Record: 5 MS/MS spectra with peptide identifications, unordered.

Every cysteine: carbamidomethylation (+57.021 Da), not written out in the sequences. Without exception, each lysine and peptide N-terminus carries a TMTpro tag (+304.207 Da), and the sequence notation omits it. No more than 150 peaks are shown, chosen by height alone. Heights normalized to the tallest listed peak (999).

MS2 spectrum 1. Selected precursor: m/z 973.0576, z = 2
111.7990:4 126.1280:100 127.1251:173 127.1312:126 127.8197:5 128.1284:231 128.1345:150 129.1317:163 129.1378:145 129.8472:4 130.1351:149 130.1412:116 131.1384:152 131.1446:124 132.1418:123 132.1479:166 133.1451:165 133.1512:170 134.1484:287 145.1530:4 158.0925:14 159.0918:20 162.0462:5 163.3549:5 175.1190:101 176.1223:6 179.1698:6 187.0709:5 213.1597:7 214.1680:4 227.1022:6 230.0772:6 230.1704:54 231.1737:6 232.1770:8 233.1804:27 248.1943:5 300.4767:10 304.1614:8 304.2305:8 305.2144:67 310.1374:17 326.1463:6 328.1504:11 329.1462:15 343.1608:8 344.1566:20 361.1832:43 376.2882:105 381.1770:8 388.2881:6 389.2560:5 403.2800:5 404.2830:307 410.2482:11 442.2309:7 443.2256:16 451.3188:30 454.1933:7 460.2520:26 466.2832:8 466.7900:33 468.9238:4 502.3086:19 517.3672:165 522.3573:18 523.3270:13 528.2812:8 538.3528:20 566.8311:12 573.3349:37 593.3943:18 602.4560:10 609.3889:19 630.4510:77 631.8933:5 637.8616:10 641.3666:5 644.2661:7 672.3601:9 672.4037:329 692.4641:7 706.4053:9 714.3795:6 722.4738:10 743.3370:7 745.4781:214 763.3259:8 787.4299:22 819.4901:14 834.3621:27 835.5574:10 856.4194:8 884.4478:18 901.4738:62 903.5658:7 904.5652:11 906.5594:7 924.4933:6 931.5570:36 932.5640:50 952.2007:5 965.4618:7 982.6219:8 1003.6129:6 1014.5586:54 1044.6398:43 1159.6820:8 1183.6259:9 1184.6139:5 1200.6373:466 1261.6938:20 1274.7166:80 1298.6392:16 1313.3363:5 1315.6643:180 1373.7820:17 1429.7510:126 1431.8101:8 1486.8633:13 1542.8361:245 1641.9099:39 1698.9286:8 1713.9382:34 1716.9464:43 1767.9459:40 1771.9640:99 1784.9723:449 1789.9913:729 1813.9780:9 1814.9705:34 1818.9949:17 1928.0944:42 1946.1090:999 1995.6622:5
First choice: VLIDWINDVLVGER (0.99)
PTMs: only the fixed ones; Molecular formula: C83[13C]7H146N20[15N]2O25; Precursor error: +0.1 ppm; Cleavages seen: 13 of 13; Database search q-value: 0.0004
Annotation: reporter ion = 126.13 | reporter ion = 127.13 | reporter ion = 127.13 | reporter ion = 128.13 | reporter ion = 128.13 | reporter ion = 129.13 | reporter ion = 129.14 | reporter ion = 130.14 | reporter ion = 130.14 | reporter ion = 131.14 | reporter ion = 131.14 | reporter ion = 132.14 | reporter ion = 132.15 | reporter ion = 133.15 | reporter ion = 133.15 | reporter ion = 134.15 | y1-NH3 = 158.09 | immonium W = 159.09 | y1 = 175.12 | y1 isotope = 176.12 | int. GE = 187.07 | int. VL = 213.16 | int. ND = 230.08 | y2 = 304.16 | cleaved tag = 305.21 | int. NDV = 329.15 | int. IND = 343.16 | y3-NH3 = 344.16 | y3 = 361.18 | a1 = 376.29 | b1 = 404.28 | y8-H2O^2+ = 442.23 | y4-NH3 = 443.23 | y4 = 460.25 | b2 = 517.37 | int. LIDW = 528.28 | y5 = 573.33 | a3 = 602.46 | b3 = 630.45 | y6 = 672.40 | b4 = 745.48 | y7 = 787.43 | y8-NH3 = 884.45 | y8 = 901.47 | a5 = 903.57 | b5 = 931.56 | y9 = 1014.56 | b6 = 1044.64 | y10 = 1200.64 | y11-NH3 = 1298.64 | y11 = 1315.66

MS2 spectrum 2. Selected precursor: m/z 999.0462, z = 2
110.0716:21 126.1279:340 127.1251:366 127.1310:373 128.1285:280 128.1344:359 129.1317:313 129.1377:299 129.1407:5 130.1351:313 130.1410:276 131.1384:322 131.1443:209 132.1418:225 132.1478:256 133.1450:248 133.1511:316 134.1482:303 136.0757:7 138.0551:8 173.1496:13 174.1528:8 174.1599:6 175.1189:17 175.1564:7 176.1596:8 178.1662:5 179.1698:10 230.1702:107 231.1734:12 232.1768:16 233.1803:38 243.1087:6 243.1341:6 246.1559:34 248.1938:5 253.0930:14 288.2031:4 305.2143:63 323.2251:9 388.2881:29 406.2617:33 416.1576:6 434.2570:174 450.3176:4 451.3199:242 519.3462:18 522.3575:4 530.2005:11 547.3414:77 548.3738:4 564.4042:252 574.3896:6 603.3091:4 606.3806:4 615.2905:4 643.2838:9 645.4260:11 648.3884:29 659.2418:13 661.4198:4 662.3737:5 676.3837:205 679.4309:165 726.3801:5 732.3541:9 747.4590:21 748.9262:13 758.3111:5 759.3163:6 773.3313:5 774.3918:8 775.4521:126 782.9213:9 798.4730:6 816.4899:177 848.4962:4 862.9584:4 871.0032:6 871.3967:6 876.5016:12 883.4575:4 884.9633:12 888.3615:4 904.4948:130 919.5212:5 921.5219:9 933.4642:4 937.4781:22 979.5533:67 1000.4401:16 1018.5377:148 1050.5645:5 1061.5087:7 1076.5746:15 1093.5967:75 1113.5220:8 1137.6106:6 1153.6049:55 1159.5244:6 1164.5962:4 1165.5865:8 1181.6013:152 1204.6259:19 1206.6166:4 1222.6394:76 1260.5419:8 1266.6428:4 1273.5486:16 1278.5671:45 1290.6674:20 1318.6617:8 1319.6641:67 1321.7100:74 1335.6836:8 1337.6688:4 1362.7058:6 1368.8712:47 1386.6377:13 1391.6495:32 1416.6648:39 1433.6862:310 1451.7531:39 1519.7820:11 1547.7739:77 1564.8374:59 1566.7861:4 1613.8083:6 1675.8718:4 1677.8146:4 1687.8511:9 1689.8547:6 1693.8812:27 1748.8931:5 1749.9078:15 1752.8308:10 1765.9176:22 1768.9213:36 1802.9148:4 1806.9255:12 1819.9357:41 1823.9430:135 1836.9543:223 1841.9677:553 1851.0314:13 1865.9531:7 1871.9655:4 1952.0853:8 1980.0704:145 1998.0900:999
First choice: ELEVENYHDIK (0.99)
PTMs: only the fixed ones; Molecular formula: C77[13C]14H143N17[15N]4O28; Precursor error: +0.8 ppm; Cleavages seen: 10 of 10; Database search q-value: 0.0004
Annotation: immonium H = 110.07 | reporter ion = 126.13 | reporter ion = 127.13 | reporter ion = 127.13 | reporter ion = 128.13 | reporter ion = 128.13 | reporter ion = 129.13 | reporter ion = 129.14 | reporter ion = 129.14 | reporter ion = 130.14 | reporter ion = 130.14 | reporter ion = 131.14 | reporter ion = 131.14 | reporter ion = 132.14 | reporter ion = 132.15 | reporter ion = 133.15 | reporter ion = 133.15 | reporter ion = 134.15 | immonium Y = 136.08 | int. LE = 243.13 | int. HD = 253.09 | cleaved tag = 305.21 | a1 = 406.26 | int. YHD = 416.16 | b1 = 434.26 | y1 = 451.32 | a2 = 519.35 | int. NYHD = 530.20 | b2 = 547.34 | y2 = 564.40 | y7-NH3^2+ = 603.31 | a3 = 648.39 | y3-H2O = 661.42 | b3 = 676.38 | y3 = 679.43 | a4 = 747.46 | b4 = 775.45 | y4-H2O = 798.47 | y4 = 816.49 | a5 = 876.50 | b5 = 904.49 | y5 = 979.55 | b6 = 1018.54 | y6-NH3 = 1076.57 | y6 = 1093.60 | a7 = 1153.60 | b7 = 1181.60 | y7-H2O = 1204.63 | y7 = 1222.64 | a8 = 1290.67 | b8 = 1318.66 | y8 = 1321.71 | b9-NH3 = 1416.66 | b9 = 1433.69

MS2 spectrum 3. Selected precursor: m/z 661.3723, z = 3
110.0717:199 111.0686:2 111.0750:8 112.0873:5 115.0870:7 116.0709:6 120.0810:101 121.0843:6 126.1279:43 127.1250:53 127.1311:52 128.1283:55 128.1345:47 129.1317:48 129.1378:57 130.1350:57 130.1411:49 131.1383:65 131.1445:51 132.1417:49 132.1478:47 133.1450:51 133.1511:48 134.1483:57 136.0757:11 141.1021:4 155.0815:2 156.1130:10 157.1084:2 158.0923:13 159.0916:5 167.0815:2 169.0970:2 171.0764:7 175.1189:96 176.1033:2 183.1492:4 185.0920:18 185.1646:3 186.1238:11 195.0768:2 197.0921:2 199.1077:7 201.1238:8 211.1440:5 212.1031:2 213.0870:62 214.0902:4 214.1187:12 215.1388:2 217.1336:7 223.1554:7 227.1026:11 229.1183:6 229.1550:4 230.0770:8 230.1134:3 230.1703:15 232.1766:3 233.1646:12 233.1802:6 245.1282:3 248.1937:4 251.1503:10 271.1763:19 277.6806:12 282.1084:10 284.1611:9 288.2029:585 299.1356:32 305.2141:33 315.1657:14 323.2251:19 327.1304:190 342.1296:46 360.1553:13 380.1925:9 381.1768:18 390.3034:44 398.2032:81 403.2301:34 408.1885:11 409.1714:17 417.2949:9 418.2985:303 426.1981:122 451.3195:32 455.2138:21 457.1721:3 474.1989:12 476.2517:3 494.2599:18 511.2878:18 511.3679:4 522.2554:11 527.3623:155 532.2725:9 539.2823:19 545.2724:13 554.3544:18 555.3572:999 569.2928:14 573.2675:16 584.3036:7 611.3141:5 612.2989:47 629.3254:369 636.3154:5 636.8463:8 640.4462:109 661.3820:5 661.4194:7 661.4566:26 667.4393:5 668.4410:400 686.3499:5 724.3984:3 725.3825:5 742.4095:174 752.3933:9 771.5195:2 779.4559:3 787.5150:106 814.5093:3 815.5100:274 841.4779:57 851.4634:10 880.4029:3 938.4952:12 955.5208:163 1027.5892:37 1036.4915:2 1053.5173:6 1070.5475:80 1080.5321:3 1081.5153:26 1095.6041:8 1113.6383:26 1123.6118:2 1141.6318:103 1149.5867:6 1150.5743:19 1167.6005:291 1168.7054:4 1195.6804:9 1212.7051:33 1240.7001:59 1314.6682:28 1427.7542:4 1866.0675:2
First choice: LHLFPDNVIPEDIR (0.99)
PTMs: only the fixed ones; Molecular formula: C85[13C]7H145N21[15N]2O25; Precursor error: -0.3 ppm; Cleavages seen: 13 of 13; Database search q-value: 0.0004
Annotation: immonium H = 110.07 | immonium H isotope = 111.08 | immonium R-NH3 = 112.09 | immonium F = 120.08 | immonium F isotope = 121.08 | reporter ion = 126.13 | reporter ion = 127.13 | reporter ion = 127.13 | reporter ion = 128.13 | reporter ion = 128.13 | reporter ion = 129.13 | reporter ion = 129.14 | reporter ion = 130.14 | reporter ion = 130.14 | reporter ion = 131.14 | reporter ion = 131.14 | reporter ion = 132.14 | reporter ion = 132.15 | reporter ion = 133.15 | reporter ion = 133.15 | reporter ion = 134.15 | y1-H2O = 157.11 | y1-NH3 = 158.09 | y1 = 175.12 | int. IP-CO = 183.15 | int. PD-CO = 185.09 | int. NV-CO = 186.12 | int. PE-CO = 199.11 | int. DI-CO = 201.12 | int. IP = 211.14 | int. PD = 213.09 | int. PD isotope = 214.09 | int. NV = 214.12 | int. FP-CO = 217.13 | int. HL-CO = 223.16 | int. PE = 227.10 | int. DI = 229.12 | int. DN = 230.08 | int. FP = 245.13 | int. HL = 251.15 | y2-NH3 = 271.18 | y2 = 288.20 | cleaved tag = 305.21 | y5^2+ = 315.17 | int. PDN = 327.13 | int. PED = 342.13 | int. FPD = 360.16 | a1 = 390.30 | y3 = 403.23 | b1 = 418.30 | int. PDNV = 426.20 | int. IPED = 455.21 | int. FPDN = 474.20 | a2 = 527.36 | y4 = 532.27 | int. PDNVI = 539.28 | b2 = 555.36 | y10^2+ = 584.30 | y5-H2O = 611.31 | y5-NH3 = 612.30 | y5 = 629.33 | a3 = 640.45 | b3 = 668.44 | y6-H2O = 724.40 | y6-NH3 = 725.38 | y6 = 742.41 | a4 = 787.52 | b4 = 815.51 | y7 = 841.48 | y8-NH3 = 938.50 | y8 = 955.52 | b6 = 1027.59 | y9-NH3 = 1053.52 | y9 = 1070.55 | a7 = 1113.64 | b7-H2O = 1123.61 | b7 = 1141.63 | y10-H2O = 1149.59 | y10-NH3 = 1150.57 | y10 = 1167.60 | a8 = 1212.71 | b8 = 1240.70 | y11 = 1314.67 | y12 = 1427.75

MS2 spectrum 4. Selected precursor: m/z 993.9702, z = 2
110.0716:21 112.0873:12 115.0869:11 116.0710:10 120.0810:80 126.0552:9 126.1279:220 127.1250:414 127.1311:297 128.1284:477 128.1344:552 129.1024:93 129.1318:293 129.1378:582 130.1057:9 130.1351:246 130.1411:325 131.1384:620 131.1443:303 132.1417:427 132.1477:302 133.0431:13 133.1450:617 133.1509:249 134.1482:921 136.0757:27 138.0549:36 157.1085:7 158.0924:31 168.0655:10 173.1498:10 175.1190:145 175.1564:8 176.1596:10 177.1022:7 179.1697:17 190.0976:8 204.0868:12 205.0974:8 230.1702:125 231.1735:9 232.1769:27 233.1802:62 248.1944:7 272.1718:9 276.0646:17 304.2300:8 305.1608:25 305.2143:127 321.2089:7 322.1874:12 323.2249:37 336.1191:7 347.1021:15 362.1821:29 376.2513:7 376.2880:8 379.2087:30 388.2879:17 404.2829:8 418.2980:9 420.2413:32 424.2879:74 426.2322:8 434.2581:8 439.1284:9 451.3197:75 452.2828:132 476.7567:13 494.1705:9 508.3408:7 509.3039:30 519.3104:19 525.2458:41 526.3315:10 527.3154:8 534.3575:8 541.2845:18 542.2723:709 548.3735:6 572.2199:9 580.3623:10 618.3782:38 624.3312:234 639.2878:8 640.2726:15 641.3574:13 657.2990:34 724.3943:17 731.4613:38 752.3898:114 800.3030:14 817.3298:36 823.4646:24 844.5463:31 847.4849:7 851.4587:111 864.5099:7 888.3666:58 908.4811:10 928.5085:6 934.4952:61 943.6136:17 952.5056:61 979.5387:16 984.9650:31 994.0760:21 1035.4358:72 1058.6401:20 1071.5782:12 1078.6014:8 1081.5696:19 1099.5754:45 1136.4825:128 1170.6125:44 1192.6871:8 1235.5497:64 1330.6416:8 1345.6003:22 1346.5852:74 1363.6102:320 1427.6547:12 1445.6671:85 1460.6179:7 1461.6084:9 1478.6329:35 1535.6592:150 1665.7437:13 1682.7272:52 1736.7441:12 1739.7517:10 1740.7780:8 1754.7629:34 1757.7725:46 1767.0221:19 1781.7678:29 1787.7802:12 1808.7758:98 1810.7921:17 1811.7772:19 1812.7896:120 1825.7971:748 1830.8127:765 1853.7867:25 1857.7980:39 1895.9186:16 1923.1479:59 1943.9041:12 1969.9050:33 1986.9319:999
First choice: FGDQVTFACDYGFR (0.99)
PTMs: only the fixed ones; Molecular formula: C84[13C]7H128N20[15N]2O26S; Precursor error: -0.4 ppm; Cleavages seen: 13 of 13; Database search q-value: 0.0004
Annotation: immonium R-NH3 = 112.09 | immonium F = 120.08 | reporter ion = 126.13 | reporter ion = 127.13 | reporter ion = 127.13 | reporter ion = 128.13 | reporter ion = 128.13 | reporter ion = 129.13 | reporter ion = 129.14 | reporter ion = 130.14 | reporter ion = 130.14 | reporter ion = 131.14 | reporter ion = 131.14 | reporter ion = 132.14 | reporter ion = 132.15 | immonium C(cam) = 133.04 | reporter ion = 133.15 | reporter ion = 133.15 | reporter ion = 134.15 | immonium Y = 136.08 | y1-H2O = 157.11 | y1-NH3 = 158.09 | y1 = 175.12 | int. GF-CO = 177.10 | int. GF = 205.10 | int. CD = 276.06 | y2-NH3 = 305.16 | cleaved tag = 305.21 | y2 = 322.19 | int. DYG = 336.12 | int. ACD = 347.10 | y3-NH3 = 362.18 | y3 = 379.21 | a1 = 424.29 | int. CDY = 439.13 | b1 = 452.28 | int. FACD = 494.17 | b2 = 509.30 | y4-NH3 = 525.25 | y4 = 542.27 | b3 = 624.33 | y5-H2O = 639.29 | y5-NH3 = 640.27 | y5 = 657.30 | a4 = 724.39 | b4 = 752.39 | y6-NH3 = 800.30 | y6 = 817.33 | a5 = 823.46 | b5 = 851.46 | y7 = 888.37 | b6-H2O = 934.50 | b6 = 952.51 | prec-H2O^2+ = 984.97 | y8 = 1035.44 | a7 = 1071.58 | b7-H2O = 1081.57 | b7 = 1099.58 | y9 = 1136.48 | b8 = 1170.61 | y10 = 1235.55 | b9 = 1330.64 | y11-H2O = 1345.60 | y11-NH3 = 1346.59 | y11 = 1363.61 | b10-H2O = 1427.65 | b10 = 1445.67 | y12-H2O = 1460.62 | y12-NH3 = 1461.61 | y12 = 1478.63 | y13 = 1535.66 | b12 = 1665.74 | prec = 1986.93

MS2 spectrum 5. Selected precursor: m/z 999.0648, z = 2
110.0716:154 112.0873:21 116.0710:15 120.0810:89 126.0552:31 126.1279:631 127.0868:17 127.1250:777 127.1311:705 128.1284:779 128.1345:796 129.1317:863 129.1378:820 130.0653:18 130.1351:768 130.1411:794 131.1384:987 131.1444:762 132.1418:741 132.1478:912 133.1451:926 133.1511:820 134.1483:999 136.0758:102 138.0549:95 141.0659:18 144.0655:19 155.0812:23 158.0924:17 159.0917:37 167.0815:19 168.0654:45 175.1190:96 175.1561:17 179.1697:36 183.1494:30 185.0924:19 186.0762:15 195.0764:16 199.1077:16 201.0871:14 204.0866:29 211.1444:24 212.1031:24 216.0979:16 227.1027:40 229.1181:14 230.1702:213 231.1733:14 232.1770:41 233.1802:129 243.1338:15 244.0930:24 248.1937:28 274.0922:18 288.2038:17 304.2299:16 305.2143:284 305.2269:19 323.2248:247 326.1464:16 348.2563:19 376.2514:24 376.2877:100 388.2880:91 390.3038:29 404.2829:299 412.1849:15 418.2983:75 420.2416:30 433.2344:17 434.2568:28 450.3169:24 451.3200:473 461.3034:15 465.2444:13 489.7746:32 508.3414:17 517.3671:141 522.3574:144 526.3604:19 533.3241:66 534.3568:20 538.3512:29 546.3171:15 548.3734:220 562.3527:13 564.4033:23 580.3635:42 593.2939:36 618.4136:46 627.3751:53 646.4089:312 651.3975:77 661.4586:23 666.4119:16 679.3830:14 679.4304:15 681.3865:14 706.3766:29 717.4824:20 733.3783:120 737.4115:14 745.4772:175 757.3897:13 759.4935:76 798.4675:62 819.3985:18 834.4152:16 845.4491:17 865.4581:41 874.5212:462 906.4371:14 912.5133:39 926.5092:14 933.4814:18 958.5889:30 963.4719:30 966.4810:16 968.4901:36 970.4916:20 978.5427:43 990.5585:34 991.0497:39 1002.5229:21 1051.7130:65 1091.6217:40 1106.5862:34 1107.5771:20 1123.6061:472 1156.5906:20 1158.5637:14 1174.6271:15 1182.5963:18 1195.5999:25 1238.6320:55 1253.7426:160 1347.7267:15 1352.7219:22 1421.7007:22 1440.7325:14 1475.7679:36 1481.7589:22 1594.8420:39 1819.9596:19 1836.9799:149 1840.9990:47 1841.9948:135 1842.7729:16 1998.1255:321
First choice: VLELDPNNFEAK (0.99)
PTMs: only the fixed ones; Molecular formula: C78[13C]14H147N17[15N]4O27; Precursor error: +1.2 ppm; Cleavages seen: 10 of 11; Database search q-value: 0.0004
Annotation: immonium F = 120.08 | reporter ion = 126.13 | reporter ion = 127.13 | reporter ion = 127.13 | reporter ion = 128.13 | reporter ion = 128.13 | reporter ion = 129.13 | reporter ion = 129.14 | reporter ion = 130.14 | reporter ion = 130.14 | reporter ion = 131.14 | reporter ion = 131.14 | reporter ion = 132.14 | reporter ion = 132.15 | reporter ion = 133.15 | reporter ion = 133.15 | reporter ion = 134.15 | cleaved tag = 305.21 | int. PNN = 326.15 | a1 = 376.29 | b1 = 404.28 | y1 = 451.32 | b2 = 517.37 | y2 = 522.36 | a3 = 618.41 | b3 = 646.41 | y3 = 651.40 | b4 = 759.49 | y4 = 798.47 | b5 = 874.52 | y5 = 912.51 | prec-NH3^2+ = 990.56 | y7-NH3 = 1106.59 | y7 = 1123.61 | y8 = 1238.63 | b10 = 1475.77

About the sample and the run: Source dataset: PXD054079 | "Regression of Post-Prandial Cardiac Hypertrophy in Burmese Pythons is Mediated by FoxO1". Taxonomy: Python bivittatus. The sample was digested using trypsin. Recorded on Q Exactive HF-X. Peaks come from MaxQuant's processed lists, in which most multiply charged fragments are given as 1+.